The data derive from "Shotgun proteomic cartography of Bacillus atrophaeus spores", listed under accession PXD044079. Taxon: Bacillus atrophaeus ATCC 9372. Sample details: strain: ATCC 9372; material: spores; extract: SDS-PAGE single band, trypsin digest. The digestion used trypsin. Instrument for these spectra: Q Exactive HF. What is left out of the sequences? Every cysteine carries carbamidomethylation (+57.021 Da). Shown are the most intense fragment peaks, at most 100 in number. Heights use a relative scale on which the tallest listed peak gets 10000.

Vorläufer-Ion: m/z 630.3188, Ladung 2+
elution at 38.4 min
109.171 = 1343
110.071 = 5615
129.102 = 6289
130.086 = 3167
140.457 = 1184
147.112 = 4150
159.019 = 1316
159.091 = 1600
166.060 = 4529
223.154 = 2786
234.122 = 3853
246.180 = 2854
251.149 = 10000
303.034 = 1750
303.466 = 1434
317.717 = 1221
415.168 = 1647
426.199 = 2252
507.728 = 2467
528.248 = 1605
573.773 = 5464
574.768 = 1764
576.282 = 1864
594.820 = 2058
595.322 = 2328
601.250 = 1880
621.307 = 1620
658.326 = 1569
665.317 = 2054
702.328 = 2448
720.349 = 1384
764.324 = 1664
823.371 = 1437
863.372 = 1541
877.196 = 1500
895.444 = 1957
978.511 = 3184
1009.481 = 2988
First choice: LHNYHWYVK (near certain)
PTMs: none; Formula: C62H82N16O13; Calculated monoisotopic mass: 1258.6247 Da; Explained intensity: 63%; Bonds covered: 8 of 8; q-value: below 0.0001; From protein: DNA-protecting protein, ferritin (BATR1942_13110, A0ABN3ZCV6); Protein positions: 23-31; Measured neutral mass: 1258.623 Da; Order taken from the database: none
Peak identities: y(1) = 147.112, y(2) = 246.180, y(4) = 595.322, y(6) = 895.444, y(7) = 1009.481, y(8)^2 = 573.773, b(2) = 251.149, b(4) = 528.248, b(5) = 665.317, b(6)^2 = 426.199, b(7)^2 = 507.728, y(1)-18 = 129.102, y(1)-17 = 130.086, a(2) = 223.154, prec-18^2 = 621.307, internal-HNY = 415.168, internal-NYHW = 601.250, immonium H = 110.071, immonium W = 159.091